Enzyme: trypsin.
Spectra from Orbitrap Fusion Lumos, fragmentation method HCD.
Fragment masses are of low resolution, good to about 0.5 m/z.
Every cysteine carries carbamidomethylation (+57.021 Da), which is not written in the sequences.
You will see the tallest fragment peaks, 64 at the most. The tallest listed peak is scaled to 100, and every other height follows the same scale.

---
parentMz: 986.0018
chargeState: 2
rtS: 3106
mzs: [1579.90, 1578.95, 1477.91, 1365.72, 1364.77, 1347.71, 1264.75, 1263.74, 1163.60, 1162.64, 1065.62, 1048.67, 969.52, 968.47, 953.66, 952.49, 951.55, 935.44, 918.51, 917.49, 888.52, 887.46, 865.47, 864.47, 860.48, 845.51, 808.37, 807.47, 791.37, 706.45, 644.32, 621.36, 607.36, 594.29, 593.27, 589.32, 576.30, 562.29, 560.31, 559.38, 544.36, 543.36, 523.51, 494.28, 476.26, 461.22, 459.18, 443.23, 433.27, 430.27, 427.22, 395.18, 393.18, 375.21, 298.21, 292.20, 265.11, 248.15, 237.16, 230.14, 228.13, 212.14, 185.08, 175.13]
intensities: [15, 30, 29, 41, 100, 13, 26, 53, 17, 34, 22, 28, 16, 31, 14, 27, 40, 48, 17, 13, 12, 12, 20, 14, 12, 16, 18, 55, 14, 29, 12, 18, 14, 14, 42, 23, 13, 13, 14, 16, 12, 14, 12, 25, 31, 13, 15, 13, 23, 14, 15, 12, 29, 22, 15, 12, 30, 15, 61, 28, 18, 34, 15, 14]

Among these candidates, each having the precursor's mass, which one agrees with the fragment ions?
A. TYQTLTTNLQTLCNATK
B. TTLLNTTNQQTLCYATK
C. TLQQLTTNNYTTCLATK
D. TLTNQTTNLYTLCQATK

Chosen: A (TYQTLTTNLQTLCNATK). How many b and y ions does each candidate match? 16 for A, 4 for B, 3 for C and 5 for D.

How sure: 99%
Fragment ions: 248.15 is y2; 433.27 is y4; 593.27 is y5; 706.45 is y6; 807.47 is y7; 935.44 is y8; 1048.67 is y9; 1162.64 is y10; 1263.74 is y11; 1364.77 is y12; 1477.91 is y13; 1578.95 is y14; 265.11 is b2; 393.18 is b3; 494.28 is b4; 607.36 is b5; 230.14 is y2-H2O; 576.30 is y5-NH3; 917.49 is y8-H2O; 918.51 is y8-NH3; 1347.71 is y12-NH3; 375.21 is b3-H2O; 476.26 is b4-H2O; 589.32 is b5-H2O; 791.37 is b7-H2O; 237.16 is a2; 594.29 is y5 isotope; 808.37 is y7 isotope; 1163.60 is y10 isotope; 1264.75 is y11 isotope; 1365.72 is y12 isotope; 1579.90 is y14 isotope